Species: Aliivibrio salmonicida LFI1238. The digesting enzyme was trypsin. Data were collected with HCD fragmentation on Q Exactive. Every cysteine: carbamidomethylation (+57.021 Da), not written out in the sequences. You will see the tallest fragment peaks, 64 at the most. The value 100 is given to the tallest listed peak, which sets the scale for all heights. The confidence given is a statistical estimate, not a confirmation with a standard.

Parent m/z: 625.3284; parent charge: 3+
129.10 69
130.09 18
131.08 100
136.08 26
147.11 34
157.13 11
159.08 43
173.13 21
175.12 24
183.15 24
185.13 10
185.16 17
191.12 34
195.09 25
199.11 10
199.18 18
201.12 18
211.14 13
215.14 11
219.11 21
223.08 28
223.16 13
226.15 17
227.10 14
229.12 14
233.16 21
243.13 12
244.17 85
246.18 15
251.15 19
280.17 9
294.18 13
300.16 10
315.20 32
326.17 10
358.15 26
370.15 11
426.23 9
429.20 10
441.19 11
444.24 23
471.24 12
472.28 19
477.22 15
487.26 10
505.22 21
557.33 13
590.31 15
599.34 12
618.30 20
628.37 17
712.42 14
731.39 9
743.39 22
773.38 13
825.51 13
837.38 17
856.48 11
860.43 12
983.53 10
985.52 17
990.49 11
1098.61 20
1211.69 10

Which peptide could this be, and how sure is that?
1. SAFGYHIIQ[+0.9840]LDAIEAPK [0.99]

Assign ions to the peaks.
y(1)	147.11
y(2)	244.17
y(3)	315.20
y(4)	444.24
y(5)	557.33
y(6)	628.37
y(7)	743.39
y(8)	856.48
y(9)	985.52
y(10)	1098.61
y(11)	1211.69
b(2)	159.08
y(1)-H2O	129.10
y(1)-NH3	130.09
y(2)-H2O	226.15
y(4)-H2O	426.23
a(2)	131.08
int LDA	300.16
int GYH	358.15
int Q[+0.9840]LDA	429.20
int GYHI	471.24
int FGYH	505.22
imm(Y)	136.08

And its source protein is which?
Periplasmic chaperone PpiD (VSAL_I0823, B6EHK8), residues 349 to 365.

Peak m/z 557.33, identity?
m/z 557.33 = y(5); the last 5 residues (IEAPK), charge 1+.

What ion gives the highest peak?
m/z 131.08 corresponds to a(2), i.e. the first 2 residues (SA), charge 1+, minus CO.

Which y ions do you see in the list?
y1, y2, y3, y4, y5, y6, y7, y8, y9, y10 and y11.